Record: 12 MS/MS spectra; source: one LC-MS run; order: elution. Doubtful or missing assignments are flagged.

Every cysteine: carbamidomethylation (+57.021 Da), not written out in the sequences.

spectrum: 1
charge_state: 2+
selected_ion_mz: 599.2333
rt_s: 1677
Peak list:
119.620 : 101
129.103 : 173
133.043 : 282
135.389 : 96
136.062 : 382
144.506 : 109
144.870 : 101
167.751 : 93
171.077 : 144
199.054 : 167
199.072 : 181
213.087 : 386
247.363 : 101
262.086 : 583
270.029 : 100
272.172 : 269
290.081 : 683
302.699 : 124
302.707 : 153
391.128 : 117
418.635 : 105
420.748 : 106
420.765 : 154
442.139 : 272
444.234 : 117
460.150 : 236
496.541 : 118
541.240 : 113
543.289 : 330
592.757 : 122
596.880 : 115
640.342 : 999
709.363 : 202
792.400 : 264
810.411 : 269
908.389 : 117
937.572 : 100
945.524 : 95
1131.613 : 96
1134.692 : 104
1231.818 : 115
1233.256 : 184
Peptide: CETS[Phospho]PPSSPR
Confidence: 0.99
Matched peaks: y2+ at 272.172, y5+ at 543.289, y6+ at 640.342, y8+ at 908.389, b2+ at 290.081, b3+ at 391.128, y7-H3PO4+ at 709.363, y8-H3PO4+ at 810.411, b4-H3PO4+ at 460.150, a1+ at 133.043, a2+ at 262.086

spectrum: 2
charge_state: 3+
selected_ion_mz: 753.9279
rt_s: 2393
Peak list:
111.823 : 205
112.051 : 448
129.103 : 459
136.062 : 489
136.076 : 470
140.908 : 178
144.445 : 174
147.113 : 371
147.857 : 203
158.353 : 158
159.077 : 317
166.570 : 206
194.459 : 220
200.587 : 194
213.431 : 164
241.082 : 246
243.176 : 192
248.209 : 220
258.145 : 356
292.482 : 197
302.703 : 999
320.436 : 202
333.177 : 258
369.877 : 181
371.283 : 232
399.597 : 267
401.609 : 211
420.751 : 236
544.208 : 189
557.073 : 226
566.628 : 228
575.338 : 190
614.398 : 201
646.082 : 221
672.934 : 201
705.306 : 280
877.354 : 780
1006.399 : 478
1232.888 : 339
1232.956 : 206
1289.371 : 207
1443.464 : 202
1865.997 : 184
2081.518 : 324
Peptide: TGVTSTS[Phospho]DS[Phospho]EEEGDDQEGEK
Confidence: 0.20
Other candidates: TGVTS[Phospho]TSDS[Phospho]EEEGDDQEGEK, probability 0.15; TGVTS[Phospho]TS[Phospho]DSEEEGDDQEGEK, probability 0.15; TGVTST[Phospho]SDS[Phospho]EEEGDDQEGEK, probability 0.10
The fragments leave the site open.
Matched peaks for the leading candidate: y1+ at 147.113, y3+ at 333.177, y6+ at 705.306, y8+ at 877.354, y9+ at 1006.399, b2+ at 159.077, b3+ at 258.145, y1-H2O+ at 129.103

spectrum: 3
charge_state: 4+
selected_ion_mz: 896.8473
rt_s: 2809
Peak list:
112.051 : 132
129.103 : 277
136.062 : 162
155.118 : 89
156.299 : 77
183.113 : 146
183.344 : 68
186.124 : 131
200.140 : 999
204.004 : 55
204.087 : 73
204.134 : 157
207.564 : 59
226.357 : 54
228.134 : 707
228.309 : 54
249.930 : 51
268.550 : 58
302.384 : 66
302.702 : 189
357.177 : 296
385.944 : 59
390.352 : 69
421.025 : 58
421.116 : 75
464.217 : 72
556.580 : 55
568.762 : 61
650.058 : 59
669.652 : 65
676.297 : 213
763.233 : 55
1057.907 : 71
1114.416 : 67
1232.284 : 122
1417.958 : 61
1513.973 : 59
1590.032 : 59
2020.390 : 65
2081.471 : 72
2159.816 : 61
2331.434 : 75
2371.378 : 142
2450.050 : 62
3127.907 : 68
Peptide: NLESEGKPEDEGST[Phospho]EDEGKS[Phospho]DEEEKPDMEGK
Confidence: 0.30
Other candidates: NLESEGKPEDEGS[Phospho]TEDEGKS[Phospho]DEEEKPDMEGK, probability 0.10; NLES[Phospho]EGKPEDEGSTEDEGKS[Phospho]DEEEKPDMEGK, probability 0.05; NLES[Phospho]EGKPEDEGS[Phospho]TEDEGKSDEEEKPDMEGK, probability 0.05
The fragments leave the site open.
Matched peaks for the leading candidate: y2+ at 204.134, y4+ at 464.217, y6+ at 676.297, b2+ at 228.134, b3+ at 357.177, y1-H2O+ at 129.103, y2-H2O+ at 186.124, y18-H3PO4++ at 1057.907, a2+ at 200.140

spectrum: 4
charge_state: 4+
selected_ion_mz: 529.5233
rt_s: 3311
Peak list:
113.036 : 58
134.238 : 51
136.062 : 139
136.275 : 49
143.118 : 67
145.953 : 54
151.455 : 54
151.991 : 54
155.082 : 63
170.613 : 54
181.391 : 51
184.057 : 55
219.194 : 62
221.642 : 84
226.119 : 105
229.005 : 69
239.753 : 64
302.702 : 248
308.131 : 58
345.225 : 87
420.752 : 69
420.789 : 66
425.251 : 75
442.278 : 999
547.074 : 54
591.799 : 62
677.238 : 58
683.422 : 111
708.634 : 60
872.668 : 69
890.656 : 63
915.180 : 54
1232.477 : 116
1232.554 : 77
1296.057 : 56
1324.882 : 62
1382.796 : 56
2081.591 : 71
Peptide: DASPGRGSHGQTPSPGALPLGR
Confidence: 0.60
Matched peaks: y3+ at 345.225, y4+ at 442.278, y4++ at 221.642, y7+ at 683.422, y4-NH3+ at 425.251, internal PGA at 226.119

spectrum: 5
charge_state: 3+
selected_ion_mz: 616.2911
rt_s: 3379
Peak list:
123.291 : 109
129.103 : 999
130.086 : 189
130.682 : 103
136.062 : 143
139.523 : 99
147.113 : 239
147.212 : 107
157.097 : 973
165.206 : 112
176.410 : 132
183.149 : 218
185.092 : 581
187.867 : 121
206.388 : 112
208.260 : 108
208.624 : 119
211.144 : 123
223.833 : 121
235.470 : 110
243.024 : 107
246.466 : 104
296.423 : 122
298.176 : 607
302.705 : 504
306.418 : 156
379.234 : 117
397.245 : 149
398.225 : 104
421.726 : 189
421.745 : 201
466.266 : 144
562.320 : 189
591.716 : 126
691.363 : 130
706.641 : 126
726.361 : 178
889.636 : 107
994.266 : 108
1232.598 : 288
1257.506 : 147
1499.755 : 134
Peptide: SPLVS[Phospho]PSKS[Phospho]LEEGTKK
Confidence: 0.50
Other candidates: SPLVS[Phospho]PS[Phospho]KSLEEGTKK, probability 0.30; SPLVSPS[Phospho]KS[Phospho]LEEGTKK, probability 0.10
The fragments leave the site open.
Protein: Beta-adducin (ADD2, P35612)
Protein's organism: Homo sapiens
Matched peaks for the leading candidate: y1+ at 147.113, y5+ at 562.320, y6+ at 691.363, b2+ at 185.092, b3+ at 298.176, b4+ at 397.245, y1-H2O+ at 129.103, y1-NH3+ at 130.086, y13-H3PO4++ at 726.361, b4-H2O+ at 379.234, b5-H3PO4+ at 466.266, a2+ at 157.097

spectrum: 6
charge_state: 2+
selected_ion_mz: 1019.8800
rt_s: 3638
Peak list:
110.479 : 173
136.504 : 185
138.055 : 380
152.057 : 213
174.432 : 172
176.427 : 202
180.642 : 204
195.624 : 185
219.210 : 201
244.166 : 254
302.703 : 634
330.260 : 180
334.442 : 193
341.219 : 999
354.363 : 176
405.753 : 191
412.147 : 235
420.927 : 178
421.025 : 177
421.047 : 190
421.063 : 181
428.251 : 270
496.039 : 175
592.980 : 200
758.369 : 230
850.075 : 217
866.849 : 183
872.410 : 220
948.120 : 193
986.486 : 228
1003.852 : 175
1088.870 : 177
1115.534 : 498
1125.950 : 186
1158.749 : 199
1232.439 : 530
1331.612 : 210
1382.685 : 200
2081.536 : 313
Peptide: S[Phospho]ASSDTS[Phospho]EELNSQDSPPK
Confidence: 0.20
Other candidates: SASS[Phospho]DTS[Phospho]EELNSQDSPPK, probability 0.10; SAS[Phospho]SDTS[Phospho]EELNSQDSPPK, probability 0.10; S[Phospho]ASSDT[Phospho]SEELNSQDSPPK, probability 0.10
The fragments leave the site open.
Matched peaks for the leading candidate: y2+ at 244.166, y3+ at 341.219, y4+ at 428.251, y7+ at 758.369, y8+ at 872.410

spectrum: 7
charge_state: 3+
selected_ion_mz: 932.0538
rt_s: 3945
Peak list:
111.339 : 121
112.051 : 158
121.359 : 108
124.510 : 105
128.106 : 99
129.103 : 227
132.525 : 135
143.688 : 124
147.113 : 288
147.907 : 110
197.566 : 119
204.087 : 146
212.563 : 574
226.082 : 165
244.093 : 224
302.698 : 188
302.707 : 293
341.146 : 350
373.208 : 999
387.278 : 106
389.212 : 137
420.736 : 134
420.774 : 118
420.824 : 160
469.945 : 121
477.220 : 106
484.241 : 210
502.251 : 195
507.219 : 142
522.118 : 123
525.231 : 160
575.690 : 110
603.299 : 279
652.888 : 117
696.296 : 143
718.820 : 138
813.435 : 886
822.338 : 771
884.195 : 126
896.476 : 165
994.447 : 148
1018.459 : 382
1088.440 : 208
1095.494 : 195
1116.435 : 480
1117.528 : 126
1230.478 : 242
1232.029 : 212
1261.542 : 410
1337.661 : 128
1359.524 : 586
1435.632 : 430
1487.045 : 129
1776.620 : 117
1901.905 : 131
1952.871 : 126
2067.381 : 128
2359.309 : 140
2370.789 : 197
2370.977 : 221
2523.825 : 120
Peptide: VTNHEDGS[Phospho]PVNEPNETT[Phospho]PLTEPEK
Confidence: 0.98
Protein: Neural cell adhesion molecule 2 (NCAM2, O15394)
Protein's organism: Homo sapiens
Matched peaks: y1+ at 147.113, y3+ at 373.208, y4+ at 502.251, y5+ at 603.299, y7+ at 813.435, y8+ at 994.447, y9+ at 1095.494, y12+ at 1435.632, b6+ at 696.296, b10+ at 1116.435, b11+ at 1230.478, b12+ at 1359.524, y1-H2O+ at 129.103, y4-H2O+ at 484.241, y8-H3PO4+ at 896.476, y12-H3PO4+ at 1337.661, b8-H3PO4+ at 822.338, b10-H3PO4+ at 1018.459, b12-H3PO4+ at 1261.542, a10+ at 1088.440, internal NE-H2O at 226.082, internal NE at 244.093, internal NEP at 341.146

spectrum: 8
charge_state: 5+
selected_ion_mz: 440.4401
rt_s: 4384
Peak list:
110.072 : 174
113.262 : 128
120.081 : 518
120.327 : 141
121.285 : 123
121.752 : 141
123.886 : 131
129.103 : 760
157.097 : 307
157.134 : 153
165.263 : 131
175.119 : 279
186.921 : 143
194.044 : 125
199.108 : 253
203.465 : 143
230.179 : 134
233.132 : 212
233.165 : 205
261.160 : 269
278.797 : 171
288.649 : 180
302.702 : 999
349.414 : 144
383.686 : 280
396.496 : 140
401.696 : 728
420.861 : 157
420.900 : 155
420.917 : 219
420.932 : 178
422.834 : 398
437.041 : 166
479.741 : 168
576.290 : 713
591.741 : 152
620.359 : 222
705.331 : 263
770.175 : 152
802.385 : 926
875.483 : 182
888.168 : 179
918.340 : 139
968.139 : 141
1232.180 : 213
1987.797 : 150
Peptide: ETKKHVLFGTVGVPEHTYR
Confidence: 0.90
Protein: Thy-1 membrane glycoprotein (THY1, P04216)
Protein's organism: Homo sapiens
Matched peaks: y1+ at 175.119, y4+ at 576.290, y4++ at 288.649, y5+ at 705.331, y6+ at 802.385, y6++ at 401.696, y8++ at 479.741, imm. H at 110.072, imm. F at 120.081

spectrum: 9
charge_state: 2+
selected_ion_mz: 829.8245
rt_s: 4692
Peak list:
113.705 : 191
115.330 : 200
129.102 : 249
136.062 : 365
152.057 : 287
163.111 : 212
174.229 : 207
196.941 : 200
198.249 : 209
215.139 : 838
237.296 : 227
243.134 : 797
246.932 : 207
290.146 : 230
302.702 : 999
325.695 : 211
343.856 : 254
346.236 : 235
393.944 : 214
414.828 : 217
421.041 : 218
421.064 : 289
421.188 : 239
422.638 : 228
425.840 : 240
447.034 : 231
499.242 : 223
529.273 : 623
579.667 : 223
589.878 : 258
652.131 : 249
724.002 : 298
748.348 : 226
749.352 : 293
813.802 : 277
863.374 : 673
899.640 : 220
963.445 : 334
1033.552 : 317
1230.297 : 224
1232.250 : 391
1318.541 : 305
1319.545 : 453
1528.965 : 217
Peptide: LEGDS[Phospho]DVDSELEDR
Confidence: 0.90
Protein: Unconventional myosin-XVIIIa (MYO18A, Q92614)
Protein's organism: Homo sapiens
Matched peaks: y2+ at 290.146, y6+ at 748.348, y7+ at 863.374, b2+ at 243.134, y12-H3PO4+ at 1318.541, a2+ at 215.139, y12-H3PO4+ M+1 at 1319.545

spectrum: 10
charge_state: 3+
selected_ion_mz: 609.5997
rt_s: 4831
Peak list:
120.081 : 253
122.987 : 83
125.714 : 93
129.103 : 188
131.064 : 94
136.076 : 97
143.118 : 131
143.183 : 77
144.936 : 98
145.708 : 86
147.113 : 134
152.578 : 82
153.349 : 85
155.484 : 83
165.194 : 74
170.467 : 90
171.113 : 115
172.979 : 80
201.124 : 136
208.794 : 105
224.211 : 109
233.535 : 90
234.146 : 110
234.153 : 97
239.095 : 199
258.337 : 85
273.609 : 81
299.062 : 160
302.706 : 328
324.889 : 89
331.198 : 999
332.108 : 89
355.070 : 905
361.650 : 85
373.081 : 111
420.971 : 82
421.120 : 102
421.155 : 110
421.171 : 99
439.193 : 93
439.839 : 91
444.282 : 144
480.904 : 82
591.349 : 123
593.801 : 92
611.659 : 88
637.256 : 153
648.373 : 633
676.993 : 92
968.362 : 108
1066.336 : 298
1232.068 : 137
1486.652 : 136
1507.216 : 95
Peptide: VHSDS[Phospho]ETDDIGFIPSK
Confidence: 0.70
Other candidates: VHSDSET[Phospho]DDIGFIPSK, probability 0.15; VHS[Phospho]DSETDDIGFIPSK, probability 0.10
The fragments leave the site open.
Protein: Disks large homolog 4 (DLG4, P78352)
Protein's organism: Homo sapiens
Matched peaks for the leading candidate: y1+ at 147.113, y2+ at 234.146, y3+ at 331.198, y4+ at 444.282, y5+ at 591.349, y6+ at 648.373, b4+ at 439.193, b9+ at 1066.336, y1-H2O+ at 129.103, b6-H3PO4+ at 637.256, b9-H3PO4+ at 968.362, internal TDD at 332.108, imm. F at 120.081

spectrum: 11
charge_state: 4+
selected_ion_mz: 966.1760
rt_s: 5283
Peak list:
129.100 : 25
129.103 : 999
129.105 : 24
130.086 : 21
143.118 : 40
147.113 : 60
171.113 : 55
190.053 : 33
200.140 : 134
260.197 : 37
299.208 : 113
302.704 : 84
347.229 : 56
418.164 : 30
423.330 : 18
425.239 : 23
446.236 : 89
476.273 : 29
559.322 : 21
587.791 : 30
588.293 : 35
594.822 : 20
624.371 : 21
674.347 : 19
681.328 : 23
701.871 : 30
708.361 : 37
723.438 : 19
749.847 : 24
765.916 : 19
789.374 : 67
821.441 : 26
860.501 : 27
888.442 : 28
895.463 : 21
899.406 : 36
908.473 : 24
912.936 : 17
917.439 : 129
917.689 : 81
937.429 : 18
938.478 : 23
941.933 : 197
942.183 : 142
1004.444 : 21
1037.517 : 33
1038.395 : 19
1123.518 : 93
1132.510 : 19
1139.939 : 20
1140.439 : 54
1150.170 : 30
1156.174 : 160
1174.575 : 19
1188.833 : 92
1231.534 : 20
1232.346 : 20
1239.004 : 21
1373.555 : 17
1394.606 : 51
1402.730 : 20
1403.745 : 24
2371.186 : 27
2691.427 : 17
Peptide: VAKPDLVHQEAVDKEESYES[Phospho]S[Phospho]GEHESLTMESLK
Confidence: 0.40
Other candidates: VAKPDLVHQEAVDKEESY[Phospho]ES[Phospho]SGEHESLTMESLK, probability 0.15; VAKPDLVHQEAVDKEESY[Phospho]ESS[Phospho]GEHESLTMESLK, probability 0.15; VAKPDLVHQEAVDKEES[Phospho]YES[Phospho]SGEHESLTMESLK, probability 0.10
The fragments leave the site open.
Protein: Microtubule-associated protein 2 (MAP2, P11137)
Protein's organism: Homo sapiens
Matched peaks for the leading candidate: y1+ at 147.113, y2+ at 260.197, y3+ at 347.229, y4+ at 476.273, y6+ at 708.361, y7+ at 821.441, y8+ at 908.473, y9+ at 1037.517, y10+ at 1174.575, y10++ at 587.791, b2+ at 171.113, b3+ at 299.208, b6+ at 624.371, b7+ at 723.438, b8+ at 860.501, b11++ at 594.822, b13+ at 1402.730, b13++ at 701.871, b14++ at 765.916, b17++ at 938.478, y1-H2O+ at 129.103, y1-NH3+ at 130.086, y21-H3PO4++ at 1239.004, a2+ at 143.118, internal PDLV at 425.239, y10++ M+1 at 588.293, b13+ M+1 at 1403.745

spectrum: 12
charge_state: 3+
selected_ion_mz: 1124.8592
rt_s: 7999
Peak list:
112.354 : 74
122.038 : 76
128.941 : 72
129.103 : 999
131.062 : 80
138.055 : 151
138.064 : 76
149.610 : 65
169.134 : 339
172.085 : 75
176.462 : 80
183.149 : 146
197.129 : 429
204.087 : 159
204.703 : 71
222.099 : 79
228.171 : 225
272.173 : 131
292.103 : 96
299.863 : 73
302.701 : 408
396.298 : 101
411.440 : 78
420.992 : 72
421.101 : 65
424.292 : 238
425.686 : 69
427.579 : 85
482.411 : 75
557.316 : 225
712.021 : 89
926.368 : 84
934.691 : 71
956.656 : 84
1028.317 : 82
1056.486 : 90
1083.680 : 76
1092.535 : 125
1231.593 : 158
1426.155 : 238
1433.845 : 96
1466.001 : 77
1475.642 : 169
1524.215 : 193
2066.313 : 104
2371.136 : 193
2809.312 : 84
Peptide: KVPVPEGLDLDAWINEPLS[Phospho]DSESEDERPR
Confidence: 0.20
Other candidates: KVPVPEGLDLDAWINEPLSDSES[Phospho]EDERPR, probability 0.20; KVPVPEGLDLDAWINEPLSDS[Phospho]ESEDERPR, probability 0.15
The fragments leave the site open.
Matched peaks for the leading candidate: y2+ at 272.173, y4+ at 557.316, b2+ at 228.171, b4+ at 424.292, y18-H3PO4++ at 1056.486, y25-H3PO4++ at 1426.155, y27-H3PO4++ at 1524.215, a4+ at 396.298

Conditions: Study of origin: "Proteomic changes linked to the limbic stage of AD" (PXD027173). The biological material was derived from Homo sapiens. Postmortem brain regions affected in the limbic stage of Alzheimer's disease (Braak III-IV) were compared with control brains by global proteomics, acetylation stoichiometry and phosphoproteomics. The regions are total hippocampus, CA1, entorhinal cortex and perirhinal cortex. Only 7 runs are deposited here, all from Alzheimer's disease tissue, mostly phosphoproteome runs. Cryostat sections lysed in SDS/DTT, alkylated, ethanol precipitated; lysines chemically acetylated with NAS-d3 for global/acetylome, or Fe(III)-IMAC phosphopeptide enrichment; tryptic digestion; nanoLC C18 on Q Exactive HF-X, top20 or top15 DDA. Sample details: material: brain tissue, CA1 field of hippocampus; clinical group: Alzheimer's disease (Braak stage III-IV); extract: Fe(III)-IMAC phosphopeptide enrichment. The peptides result from digestion with trypsin. Fragmentation was done with HCD.